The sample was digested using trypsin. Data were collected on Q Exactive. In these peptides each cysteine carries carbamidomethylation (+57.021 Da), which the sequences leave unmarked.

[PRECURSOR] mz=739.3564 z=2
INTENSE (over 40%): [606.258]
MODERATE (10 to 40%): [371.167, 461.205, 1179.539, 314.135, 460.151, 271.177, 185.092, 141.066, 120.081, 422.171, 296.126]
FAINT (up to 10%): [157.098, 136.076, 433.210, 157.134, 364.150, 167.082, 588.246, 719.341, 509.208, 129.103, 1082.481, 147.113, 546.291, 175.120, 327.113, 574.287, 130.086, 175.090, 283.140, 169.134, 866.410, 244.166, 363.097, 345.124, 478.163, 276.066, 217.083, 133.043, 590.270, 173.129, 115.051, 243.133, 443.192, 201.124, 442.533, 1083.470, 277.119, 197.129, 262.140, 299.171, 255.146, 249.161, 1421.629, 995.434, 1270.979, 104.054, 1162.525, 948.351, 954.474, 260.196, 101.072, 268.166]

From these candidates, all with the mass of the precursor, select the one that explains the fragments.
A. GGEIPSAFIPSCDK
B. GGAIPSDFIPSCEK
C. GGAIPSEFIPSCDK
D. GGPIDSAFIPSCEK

Candidate C, GGAIPSEFIPSCDK.

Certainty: 99%
Interpreted peaks: 606.258 is y(5) | 461.205 is internal PSEF | 1179.539 is y(10) | 314.135 is internal PSE | 460.151 is internal PSCD | 271.177 is a(4) | 185.092 is internal PS | 120.081 is imm(F) | 422.171 is y(3) | 296.126 is internal PSE-H2O | 157.098 is internal PS-CO | 364.150 is internal SEF | 167.082 is internal PS-H2O | 588.246 is y(5)-H2O | 719.341 is y(6) | 509.208 is y(4) | 129.103 is y(1)-H2O | 1082.481 is y(9) | 147.113 is y(1) | 327.113 is internal PSC-H2O | 574.287 is internal PSEFI | 130.086 is y(1)-NH3 | 866.410 is y(7) | 363.097 is internal SCD | 345.124 is internal PSC | 276.066 is internal CD | 217.083 is internal SE | 133.043 is imm(C(cam)) | 590.270 is y(10)^2 | 115.051 is b(2) | 277.119 is internal EF | 262.140 is y(2) | 299.171 is b(4) | 1162.525 is y(10)-NH3